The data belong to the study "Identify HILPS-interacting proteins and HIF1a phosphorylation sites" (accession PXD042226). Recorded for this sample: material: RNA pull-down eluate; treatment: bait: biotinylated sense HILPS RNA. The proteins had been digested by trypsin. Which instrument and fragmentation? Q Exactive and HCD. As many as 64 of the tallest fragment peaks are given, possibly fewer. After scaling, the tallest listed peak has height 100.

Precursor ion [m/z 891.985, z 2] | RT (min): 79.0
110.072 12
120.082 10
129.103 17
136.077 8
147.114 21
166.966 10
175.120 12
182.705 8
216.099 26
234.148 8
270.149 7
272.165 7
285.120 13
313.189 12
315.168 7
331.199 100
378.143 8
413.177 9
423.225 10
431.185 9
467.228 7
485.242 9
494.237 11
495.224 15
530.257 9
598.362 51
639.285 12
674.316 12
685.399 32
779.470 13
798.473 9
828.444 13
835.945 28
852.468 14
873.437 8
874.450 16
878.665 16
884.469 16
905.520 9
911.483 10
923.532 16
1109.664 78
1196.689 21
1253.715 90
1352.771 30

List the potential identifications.
* GGTSQVGSPTLLSPAVPSK 99%

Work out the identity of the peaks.
y3 at 331.199; y13 at 1253.715; y11 at 1109.664; y6 at 598.362; y7 at 685.399; y14 at 1352.771; b3 at 216.099; y12 at 1196.689; y1 at 147.114; y1-H2O at 129.103; b4-H2O at 285.120; y3-H2O at 313.189; b8 at 674.316; b5-H2O at 413.177; y8 at 798.473; b5 at 431.185; b6 at 530.257; y2 at 234.148; int. SQV at 315.168

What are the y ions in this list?
y1, y2, y3, y6, y7, y8, y11, y12, y13 and y14.

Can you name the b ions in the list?
b3, b5, b6 and b8.

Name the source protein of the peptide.
Structure-specific endonuclease subunit SLX4 (SLX4, Q8IY92), residues 1063 to 1081.